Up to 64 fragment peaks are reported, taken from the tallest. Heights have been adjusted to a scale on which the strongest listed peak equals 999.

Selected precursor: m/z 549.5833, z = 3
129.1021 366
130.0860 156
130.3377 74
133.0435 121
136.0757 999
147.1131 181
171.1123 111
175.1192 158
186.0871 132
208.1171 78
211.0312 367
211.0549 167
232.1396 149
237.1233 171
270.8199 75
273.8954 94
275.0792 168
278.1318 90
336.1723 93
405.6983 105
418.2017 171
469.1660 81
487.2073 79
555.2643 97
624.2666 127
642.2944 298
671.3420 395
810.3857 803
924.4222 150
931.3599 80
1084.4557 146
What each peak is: 136.08 (Y immonium), 810.39 (y8), 642.29 (y6), 418.20 (y4), 275.08 (int(C[Carbamidomethyl]N)), 175.12 (y1), 924.42 (y9), 232.14 (y2), 1084.46 (y10), 186.09 (int(GQ)), 624.27 (y11(2+)), 133.04 (C(cam) immonium), 171.11 (b2), 405.70 (y8(2+)), 555.26 (y5), 278.13 (y5(2+))
Peptide candidates:
1) LGQTYC[Carbamidomethyl]NPASHGEGR (0.99)
Mods: carbamidomethylation on C6 | Elemental formula: C67H103N23O24S | Matched intensity: 61% | Stretches of unproven order: L1-G2, Q3-T4, P8-A9, G12-E13

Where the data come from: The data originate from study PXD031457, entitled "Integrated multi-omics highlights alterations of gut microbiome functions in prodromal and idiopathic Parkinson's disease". Digestion: trypsin. The mass spectrometer was Q Exactive HF.